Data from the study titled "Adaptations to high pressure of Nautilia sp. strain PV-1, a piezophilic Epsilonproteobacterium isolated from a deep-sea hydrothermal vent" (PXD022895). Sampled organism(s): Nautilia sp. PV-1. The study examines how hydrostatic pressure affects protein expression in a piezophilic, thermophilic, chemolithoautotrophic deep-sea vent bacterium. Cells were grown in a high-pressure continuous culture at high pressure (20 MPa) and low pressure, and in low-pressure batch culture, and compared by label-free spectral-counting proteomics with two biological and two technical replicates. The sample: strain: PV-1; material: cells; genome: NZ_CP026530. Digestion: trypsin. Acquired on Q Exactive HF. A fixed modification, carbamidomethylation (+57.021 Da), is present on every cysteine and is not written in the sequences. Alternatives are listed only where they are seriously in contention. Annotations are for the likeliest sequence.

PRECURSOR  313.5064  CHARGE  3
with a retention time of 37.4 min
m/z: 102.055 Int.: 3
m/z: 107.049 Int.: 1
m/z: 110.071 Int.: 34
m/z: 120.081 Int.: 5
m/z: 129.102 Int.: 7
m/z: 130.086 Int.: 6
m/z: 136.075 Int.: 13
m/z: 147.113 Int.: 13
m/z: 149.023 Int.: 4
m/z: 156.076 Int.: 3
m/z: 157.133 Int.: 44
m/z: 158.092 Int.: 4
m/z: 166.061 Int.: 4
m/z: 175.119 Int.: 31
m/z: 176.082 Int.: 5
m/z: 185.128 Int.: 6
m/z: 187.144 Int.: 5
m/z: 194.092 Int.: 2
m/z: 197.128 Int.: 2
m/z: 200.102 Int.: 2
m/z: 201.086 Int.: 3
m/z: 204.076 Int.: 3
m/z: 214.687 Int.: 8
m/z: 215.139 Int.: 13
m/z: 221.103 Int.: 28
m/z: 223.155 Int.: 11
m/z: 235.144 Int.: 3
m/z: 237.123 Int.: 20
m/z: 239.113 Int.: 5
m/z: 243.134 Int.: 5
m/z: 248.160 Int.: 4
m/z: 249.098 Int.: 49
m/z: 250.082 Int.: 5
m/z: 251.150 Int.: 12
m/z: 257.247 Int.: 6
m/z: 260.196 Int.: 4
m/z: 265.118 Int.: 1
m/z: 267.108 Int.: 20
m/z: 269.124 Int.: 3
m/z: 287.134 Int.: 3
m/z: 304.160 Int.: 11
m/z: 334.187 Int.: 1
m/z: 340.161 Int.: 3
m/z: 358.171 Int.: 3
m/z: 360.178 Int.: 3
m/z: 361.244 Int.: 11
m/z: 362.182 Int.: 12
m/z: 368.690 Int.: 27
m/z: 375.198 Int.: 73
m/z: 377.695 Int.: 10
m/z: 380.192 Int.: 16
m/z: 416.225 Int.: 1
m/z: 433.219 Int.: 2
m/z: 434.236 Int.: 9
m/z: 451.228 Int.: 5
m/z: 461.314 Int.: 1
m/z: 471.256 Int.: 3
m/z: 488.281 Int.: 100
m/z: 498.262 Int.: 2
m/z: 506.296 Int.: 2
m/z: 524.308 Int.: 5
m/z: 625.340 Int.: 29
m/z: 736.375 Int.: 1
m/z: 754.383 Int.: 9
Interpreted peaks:
- 102.055: E immonium
- 110.071: H immonium
- 157.133: a2+
- 158.092: y1-NH3+
- 175.119: y1+
- 185.128: b2+
- 201.086: internal-AE
- 215.139: internal-LE-CO
- 223.155: internal-HL-CO
- 239.113: internal-EH-CO
- 243.134: internal-LE
- 249.098: internal-EH-H2O
- 251.150: internal-HL
- 267.108: internal-EH
- 287.134: y2-NH3+
- 304.160: y2+
- 358.171: y3-NH3+
- 362.182: internal-LEH-H2O
- 368.690: y6-H2O++
- 375.198: y3+
- 377.695: y6++
- 380.192: internal-LEH
- 433.219: b4-H2O+
- 434.236: y7++
- 451.228: b4+
- 471.256: y4-NH3+
- 488.281: y4+
- 625.340: y5+
- 736.375: y6-H2O+
- 754.383: y6+
Matches:
#1 ALEHLAER (confidence 99%)
PTMs: none; Theoretical neutral mass: 937.4981 Da; Error: -0.8 ppm; Share of listed intensity explained: 75%; Bond coverage: 7 of 7; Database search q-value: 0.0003; From protein: NADH-ubiquinone oxidoreductase (NAMH_1421, B9L625); Precursor neutral mass: 937.497 Da